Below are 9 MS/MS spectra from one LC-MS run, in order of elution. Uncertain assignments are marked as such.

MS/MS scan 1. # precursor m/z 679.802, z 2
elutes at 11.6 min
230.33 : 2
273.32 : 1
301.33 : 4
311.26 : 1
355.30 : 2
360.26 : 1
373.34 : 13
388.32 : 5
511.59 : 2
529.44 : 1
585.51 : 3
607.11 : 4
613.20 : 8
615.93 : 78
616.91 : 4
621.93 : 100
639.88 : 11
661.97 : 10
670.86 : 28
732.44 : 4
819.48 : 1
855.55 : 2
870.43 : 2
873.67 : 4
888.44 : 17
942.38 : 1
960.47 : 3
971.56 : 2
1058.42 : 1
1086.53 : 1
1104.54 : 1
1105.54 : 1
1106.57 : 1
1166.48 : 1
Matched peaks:
a1: 273.32
b1: 301.33
y3: 373.34
b2: 388.32
y5-H3PO4: 529.44
precursor-H2O^2: 670.86
b5: 732.44
b6: 819.48
y8-H3PO4: 873.67
b7-H3PO4: 888.44
y9-H3PO4: 960.47
b9-H3PO4: 1086.53
ID: (+229.16)-ASPSC(+57.02)SS(+79.97)PTR [very high]

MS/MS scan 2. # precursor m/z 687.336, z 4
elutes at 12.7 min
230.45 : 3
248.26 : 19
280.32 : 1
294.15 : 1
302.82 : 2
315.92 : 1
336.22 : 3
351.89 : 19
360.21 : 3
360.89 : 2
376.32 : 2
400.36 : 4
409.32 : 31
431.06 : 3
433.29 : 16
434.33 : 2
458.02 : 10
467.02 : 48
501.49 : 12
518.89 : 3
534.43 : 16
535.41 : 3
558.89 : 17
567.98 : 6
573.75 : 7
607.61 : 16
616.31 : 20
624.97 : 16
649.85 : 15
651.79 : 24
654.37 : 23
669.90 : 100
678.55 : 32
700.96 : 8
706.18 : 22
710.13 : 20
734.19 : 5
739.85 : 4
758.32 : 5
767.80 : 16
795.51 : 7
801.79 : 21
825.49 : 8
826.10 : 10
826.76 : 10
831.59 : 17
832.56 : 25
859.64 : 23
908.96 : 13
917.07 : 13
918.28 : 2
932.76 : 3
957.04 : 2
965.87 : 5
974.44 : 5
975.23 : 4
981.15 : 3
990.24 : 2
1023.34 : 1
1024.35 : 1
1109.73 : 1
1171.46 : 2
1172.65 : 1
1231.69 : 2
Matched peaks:
y1: 376.32
y5^2: 467.02
y7^2: 558.89
y8^2: 616.31
y9^2: 651.79
b12^2: 758.32
y12^2: 801.79
ID: (+229.16)-GY(+79.97)TSWAIGLSVADLAES(+79.97)IM(+15.99)K(+229.16) [moderate] / (+229.16)-GYTS(+79.97)WAIGLSVADLAES(+79.97)IM(+15.99)K(+229.16) [very low]

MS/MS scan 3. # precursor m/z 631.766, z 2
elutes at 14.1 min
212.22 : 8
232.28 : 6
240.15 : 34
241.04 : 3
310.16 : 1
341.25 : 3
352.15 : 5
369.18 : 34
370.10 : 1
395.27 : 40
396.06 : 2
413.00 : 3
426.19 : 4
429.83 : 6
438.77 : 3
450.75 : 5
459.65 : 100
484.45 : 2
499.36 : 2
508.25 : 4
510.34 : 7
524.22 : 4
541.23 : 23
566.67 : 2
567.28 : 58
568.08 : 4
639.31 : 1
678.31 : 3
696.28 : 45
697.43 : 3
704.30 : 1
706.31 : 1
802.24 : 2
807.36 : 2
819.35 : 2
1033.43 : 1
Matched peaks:
a1: 369.18
a2: 426.19
y5-NH3: 678.31
ID: (+229.16)-S(+79.97)GNEDEFR [high]

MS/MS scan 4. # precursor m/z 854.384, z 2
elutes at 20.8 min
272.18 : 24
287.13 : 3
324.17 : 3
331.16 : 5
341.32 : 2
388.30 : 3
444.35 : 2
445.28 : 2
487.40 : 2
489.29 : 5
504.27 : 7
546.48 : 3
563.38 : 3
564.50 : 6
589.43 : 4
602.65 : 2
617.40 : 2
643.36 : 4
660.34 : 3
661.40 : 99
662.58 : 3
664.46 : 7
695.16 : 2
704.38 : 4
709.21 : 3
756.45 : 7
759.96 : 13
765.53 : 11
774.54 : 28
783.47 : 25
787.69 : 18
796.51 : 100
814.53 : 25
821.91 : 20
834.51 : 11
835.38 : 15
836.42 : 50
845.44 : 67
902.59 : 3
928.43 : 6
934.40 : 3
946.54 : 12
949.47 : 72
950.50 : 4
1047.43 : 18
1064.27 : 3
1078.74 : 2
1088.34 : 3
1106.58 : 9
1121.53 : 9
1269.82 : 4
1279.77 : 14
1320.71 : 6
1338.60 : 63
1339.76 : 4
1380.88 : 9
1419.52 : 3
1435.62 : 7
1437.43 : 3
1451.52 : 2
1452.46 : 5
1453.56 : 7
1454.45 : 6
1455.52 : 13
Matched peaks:
y2: 272.18
b1: 331.16
y3-H3PO4: 341.32
b2: 388.30
b3: 489.29
y4-H3PO4: 504.27
b4: 546.48
b5-H2O: 643.36
b5: 661.40
b5 isotope: 662.58
y5-H3PO4: 664.46
b6-H2O: 756.45
b6: 774.54
y7-H3PO4: 836.42
precursor-H2O^2: 845.44
b8-H2O: 928.43
y7: 934.40
b8: 946.54
y8-H3PO4: 949.47
y8-H3PO4 isotope: 950.50
y8: 1047.43
b9: 1106.58
y10-H3PO4: 1121.53
y11: 1320.71
b11-H3PO4: 1338.60
b11-H3PO4 isotope: 1339.76
b12-H3PO4: 1435.62
ID: (+229.16)-TGTGDIATC(+57.02)YS(+79.97)PR [very high]

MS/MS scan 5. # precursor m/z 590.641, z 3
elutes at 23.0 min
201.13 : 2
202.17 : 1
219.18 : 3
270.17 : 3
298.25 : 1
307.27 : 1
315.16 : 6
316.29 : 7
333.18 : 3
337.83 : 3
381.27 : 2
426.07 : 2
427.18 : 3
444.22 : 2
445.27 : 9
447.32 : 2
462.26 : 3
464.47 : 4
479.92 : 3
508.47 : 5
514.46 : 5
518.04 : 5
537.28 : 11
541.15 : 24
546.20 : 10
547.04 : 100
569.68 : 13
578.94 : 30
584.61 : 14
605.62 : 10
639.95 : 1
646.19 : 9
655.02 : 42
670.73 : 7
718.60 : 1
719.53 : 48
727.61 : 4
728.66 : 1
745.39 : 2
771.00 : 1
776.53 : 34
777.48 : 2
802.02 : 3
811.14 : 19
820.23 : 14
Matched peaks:
y2-H2O: 201.13
y2: 219.18
y3-H2O: 315.16
y3: 333.18
b2^2: 337.83
y4-NH3: 445.27
y4: 462.26
b5-H3PO4^2: 464.47
precursor-H2O^3: 584.61
b7^2: 605.62
b8^2: 655.02
b9-H3PO4^2: 670.73
b9^2: 719.53
b10-H3PO4^2: 727.61
y7: 745.39
b10^2: 776.53
b11-H2O^2: 811.14
b11^2: 820.23
ID: (+229.16)-K(+229.16)SPSS(+79.97)PSVENSI [moderate] / (+229.16)-K(+229.16)S(+79.97)PSSPSVENSI [very low] / (+229.16)-K(+229.16)SPS(+79.97)SPSVENSI [very low]

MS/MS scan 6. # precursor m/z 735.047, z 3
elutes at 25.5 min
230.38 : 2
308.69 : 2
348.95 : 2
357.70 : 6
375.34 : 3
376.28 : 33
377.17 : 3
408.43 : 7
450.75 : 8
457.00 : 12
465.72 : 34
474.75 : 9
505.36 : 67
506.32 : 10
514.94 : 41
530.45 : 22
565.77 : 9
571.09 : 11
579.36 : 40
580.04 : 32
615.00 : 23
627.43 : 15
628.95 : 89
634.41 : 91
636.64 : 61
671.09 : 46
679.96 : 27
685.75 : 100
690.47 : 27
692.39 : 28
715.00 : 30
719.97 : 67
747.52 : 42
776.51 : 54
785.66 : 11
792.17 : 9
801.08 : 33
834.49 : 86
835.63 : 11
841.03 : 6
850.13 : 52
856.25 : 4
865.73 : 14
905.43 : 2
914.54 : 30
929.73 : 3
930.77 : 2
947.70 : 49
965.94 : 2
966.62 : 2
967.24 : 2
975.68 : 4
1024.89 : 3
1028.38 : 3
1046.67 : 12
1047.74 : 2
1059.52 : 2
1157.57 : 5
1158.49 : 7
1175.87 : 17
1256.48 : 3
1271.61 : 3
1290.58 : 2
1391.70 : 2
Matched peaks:
b5-H3PO4^2: 357.70
y1: 376.28
y1 isotope: 377.17
b6-H3PO4^2: 408.43
b7-H3PO4^2: 465.72
y6^2: 474.75
y2: 505.36
y2 isotope: 506.32
b7^2: 514.94
a3 or b8-H3PO4^2: 530.45
b8^2: 579.36
b4-H3PO4: 627.43
b9^2: 628.95
y3: 634.41
b10-H3PO4^2: 636.64
b11-H3PO4^2: 679.96
b10^2: 685.75
b11-H2O^2: 719.97
y4: 747.52
b12-H2O^2: 776.51
b12^2: 785.66
b13-H3PO4^2: 801.08
y5: 834.49
y5 isotope: 835.63
b13-H2O^2: 841.03
b13^2: 850.13
b14-H3PO4^2 or y13-NH3^2: 865.73
b14-H2O^2: 905.43
b14^2: 914.54
y6-H2O: 929.73
y6-H2O isotope: 930.77
y6: 947.70
b7: 1028.38
y7: 1046.67
y7 isotope: 1047.74
b8-H3PO4: 1059.52
b8: 1157.57
y8: 1175.87
b9: 1256.48
b10-H3PO4: 1271.61
y10: 1391.70
ID: (+229.16)-ARTS(+79.97)STDEVLSLEEK(+229.16) [low] / (+229.16)-ARTSS(+79.97)TDEVLSLEEK(+229.16) [very low] / (+229.16)-ART(+79.97)SSTDEVLSLEEK(+229.16) [very low]

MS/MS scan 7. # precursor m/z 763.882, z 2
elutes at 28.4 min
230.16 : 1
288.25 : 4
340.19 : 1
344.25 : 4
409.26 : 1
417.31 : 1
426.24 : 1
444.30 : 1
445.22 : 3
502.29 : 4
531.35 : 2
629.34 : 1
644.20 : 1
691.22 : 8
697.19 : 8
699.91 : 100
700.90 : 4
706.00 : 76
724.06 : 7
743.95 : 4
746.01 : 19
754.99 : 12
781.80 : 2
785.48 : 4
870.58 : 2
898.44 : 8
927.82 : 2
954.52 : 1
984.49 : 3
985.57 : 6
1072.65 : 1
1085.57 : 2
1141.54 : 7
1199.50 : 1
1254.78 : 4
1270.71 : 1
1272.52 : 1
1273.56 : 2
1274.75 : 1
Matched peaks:
y2: 288.25
b1: 344.25
a2: 417.31
y4-H3PO4: 444.30
b2: 445.22
b3: 502.29
y5-H3PO4: 531.35
precursor-H2O^2: 754.99
b5: 785.48
a6: 870.58
b6: 898.44
y9-H3PO4: 984.49
b7: 985.57
b8: 1072.65
y10-H3PO4: 1085.57
b9-H3PO4: 1141.54
b10-H3PO4: 1254.78
ID: (+229.16)-NTGPWLSSS(+79.97)LR [high] / (+229.16)-NTGPWLSS(+79.97)SLR [very low]

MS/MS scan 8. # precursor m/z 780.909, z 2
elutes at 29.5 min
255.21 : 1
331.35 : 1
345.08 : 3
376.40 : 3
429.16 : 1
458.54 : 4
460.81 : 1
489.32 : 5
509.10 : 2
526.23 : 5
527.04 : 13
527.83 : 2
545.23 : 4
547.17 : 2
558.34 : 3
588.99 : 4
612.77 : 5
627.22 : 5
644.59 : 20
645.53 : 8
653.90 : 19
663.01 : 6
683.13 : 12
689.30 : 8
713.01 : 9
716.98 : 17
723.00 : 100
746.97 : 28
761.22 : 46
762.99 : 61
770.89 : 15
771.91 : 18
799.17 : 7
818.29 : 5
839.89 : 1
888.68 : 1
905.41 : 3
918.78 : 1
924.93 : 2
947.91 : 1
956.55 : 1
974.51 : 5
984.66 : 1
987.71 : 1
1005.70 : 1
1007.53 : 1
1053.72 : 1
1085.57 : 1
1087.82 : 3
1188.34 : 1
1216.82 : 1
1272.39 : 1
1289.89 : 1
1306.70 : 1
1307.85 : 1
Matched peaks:
b1: 345.08
y1: 376.40
y2: 489.32
b3-H2O: 527.04
b3: 545.23
y3-H3PO4: 558.34
precursor-H2O^2: 771.91
b5: 818.29
b6: 905.41
b7-H3PO4: 974.51
ID: (+229.16)-DISC(+57.02)LSS(+79.97)LK(+229.16) [high]

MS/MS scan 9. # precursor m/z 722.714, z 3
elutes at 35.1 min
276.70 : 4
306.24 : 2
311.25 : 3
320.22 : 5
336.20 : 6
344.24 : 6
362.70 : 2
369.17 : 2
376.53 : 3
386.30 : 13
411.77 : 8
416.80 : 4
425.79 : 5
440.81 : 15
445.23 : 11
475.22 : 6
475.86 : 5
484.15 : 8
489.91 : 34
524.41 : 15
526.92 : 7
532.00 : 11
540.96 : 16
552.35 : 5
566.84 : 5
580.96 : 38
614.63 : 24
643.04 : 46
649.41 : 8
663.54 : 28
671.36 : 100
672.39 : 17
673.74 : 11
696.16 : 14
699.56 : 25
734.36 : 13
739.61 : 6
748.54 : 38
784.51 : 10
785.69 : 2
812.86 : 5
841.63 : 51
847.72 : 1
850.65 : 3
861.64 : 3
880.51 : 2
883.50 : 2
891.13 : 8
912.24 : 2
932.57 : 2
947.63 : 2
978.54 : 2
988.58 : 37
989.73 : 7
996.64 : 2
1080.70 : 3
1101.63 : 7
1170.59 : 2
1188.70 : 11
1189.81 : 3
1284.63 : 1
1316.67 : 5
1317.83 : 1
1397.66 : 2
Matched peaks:
b3-H3PO4^2: 276.70
b4-H3PO4^2: 320.22
y7^2: 336.20
b4^2: 369.17
b1: 386.30
b5^2: 425.79
b6-H3PO4^2: 440.81
y5: 445.23
b6^2: 489.91
b7-H2O^2: 524.41
b8-H3PO4^2: 540.96
b3-H3PO4: 552.35
b8-H2O^2: 580.96
b9-H3PO4^2: 614.63
b10-H3PO4^2: 643.04
b9^2: 663.54
y7: 671.36
y7 isotope: 672.39
b11-H3PO4^2: 699.56
b11-H2O^2: 739.61
b11^2: 748.54
y8: 784.51
y8 isotope: 785.69
y9: 841.63
b13^2: 861.64
b6-H3PO4: 880.51
b15-H3PO4^2: 883.50
y17^2: 891.13
b16-H3PO4^2: 912.24
b15^2: 932.57
b17-H3PO4^2: 947.63
b6: 978.54
y10: 988.58
y10 isotope: 989.73
b8-H3PO4: 1080.70
y11: 1101.63
y12: 1188.70
y12 isotope: 1189.81
y13: 1316.67
y13 isotope: 1317.83
ID: (+229.16)-RPS(+79.97)SLQSLFGLPEAAGAR [high] / (+229.16)-RPSS(+79.97)LQSLFGLPEAAGAR [very low]

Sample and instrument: The sample was sourced from Homo sapiens. Digested with trypsin. MS used: Orbitrap Fusion Lumos. Fragment tolerance: 0.5 m/z.